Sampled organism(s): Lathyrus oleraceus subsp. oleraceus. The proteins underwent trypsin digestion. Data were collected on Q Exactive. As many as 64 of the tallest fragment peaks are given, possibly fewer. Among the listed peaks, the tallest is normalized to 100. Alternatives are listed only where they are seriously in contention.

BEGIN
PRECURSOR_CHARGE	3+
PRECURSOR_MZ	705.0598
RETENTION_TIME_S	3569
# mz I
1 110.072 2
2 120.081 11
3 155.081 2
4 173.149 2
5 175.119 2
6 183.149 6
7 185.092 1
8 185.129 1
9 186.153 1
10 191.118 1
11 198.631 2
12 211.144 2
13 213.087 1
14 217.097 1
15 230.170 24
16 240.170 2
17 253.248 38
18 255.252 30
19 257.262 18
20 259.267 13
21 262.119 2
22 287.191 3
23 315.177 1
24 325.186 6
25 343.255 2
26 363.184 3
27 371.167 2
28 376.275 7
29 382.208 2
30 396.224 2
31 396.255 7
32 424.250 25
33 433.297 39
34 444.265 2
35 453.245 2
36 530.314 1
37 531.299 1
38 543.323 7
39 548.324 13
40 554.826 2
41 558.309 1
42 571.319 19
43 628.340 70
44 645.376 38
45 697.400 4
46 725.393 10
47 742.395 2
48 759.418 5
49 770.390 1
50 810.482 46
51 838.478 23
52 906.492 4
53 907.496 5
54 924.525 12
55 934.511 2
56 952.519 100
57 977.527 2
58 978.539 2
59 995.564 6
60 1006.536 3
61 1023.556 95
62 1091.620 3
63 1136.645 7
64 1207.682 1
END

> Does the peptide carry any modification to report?
Yes. Mods: a TMT 6/10/11-plex tag on the N-terminus and a TMT 6/10/11-plex tag on K16.

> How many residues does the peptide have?
Number of residues: 16.

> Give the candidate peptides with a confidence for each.
[TMT6plex]-GHFGPINALAFNPDGK[TMT6plex] (0.99)

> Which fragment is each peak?
110.072 [Imm-H]; 120.081 [Imm-F]; 155.081 [int. GP]; 183.149 [int. PI-CO]; 185.092 [int. PD-CO]; 185.129 [int. AL]; 211.144 [int. PI]; 213.087 [int. PD]; 230.170 [intact tag]; 262.119 [int. FN]; 287.191 [b(1)]; 325.186 [int. PIN]; 376.275 [y(1)]; 382.208 [int. GPIN]; 396.224 [int. PINA]; 396.255 [a(2)]; 424.250 [b(2)]; 433.297 [y(2)]; 530.314 [y(3)-H2O]; 531.299 [y(3)-NH3]; 543.323 [a(3)]; 548.324 [y(3)]; 571.319 [b(3)]; 628.340 [b(4)]; 645.376 [y(4)]; 697.400 [a(5)]; 725.393 [b(5)]; 742.395 [y(5)-NH3]; 759.418 [y(5)]; 810.482 [a(6)]; 838.478 [b(6)]; 906.492 [y(6)]; 924.525 [a(7)]; 934.511 [b(7)-H2O]; 952.519 [b(7)]; 977.527 [y(7)]; 978.539 [y(7) 13C]; 995.564 [a(8)]; 1006.536 [b(8)-NH3]; 1023.556 [b(8)]; 1136.645 [b(9)]; 1207.682 [b(10)]

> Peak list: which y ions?
y1, y2, y3, y4, y5, y6 and y7.